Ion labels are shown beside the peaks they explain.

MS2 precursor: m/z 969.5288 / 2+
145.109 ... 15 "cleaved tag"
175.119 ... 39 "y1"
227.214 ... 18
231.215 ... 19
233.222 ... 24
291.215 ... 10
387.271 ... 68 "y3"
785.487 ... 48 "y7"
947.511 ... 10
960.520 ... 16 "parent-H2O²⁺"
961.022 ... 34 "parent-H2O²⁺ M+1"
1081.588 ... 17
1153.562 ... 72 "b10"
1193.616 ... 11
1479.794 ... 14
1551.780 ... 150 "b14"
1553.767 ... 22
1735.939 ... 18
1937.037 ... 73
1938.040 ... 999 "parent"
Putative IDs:
1. [iTRAQ4plex]-ITIGSSAQNDAVLDVIR with a sodium ion in place of a proton (+21.982 Da); the site is not settled, probability 40%

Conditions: The sample was sourced from Neisseria gonorrhoeae. Cells grown 20 h on GC agar, lysed in urea/SDS with sonication, reduced, alkylated, acetone-precipitated, trypsin-digested, iTRAQ 4plex labelled and pooled; high-pH RP fractionation into 12 fractions; nano-LC C18 on Q Exactive. Recorded for this sample: material: cells; medium: GC agar; time: 20 h growth; extract: whole-cell lysate, tryptic peptides; itraq channels: reference strain ATCC 49226 (114) and three cephalosporin-resistant clinical isolates (115, 116, 117). Digested with trypsin. Run on Q Exactive.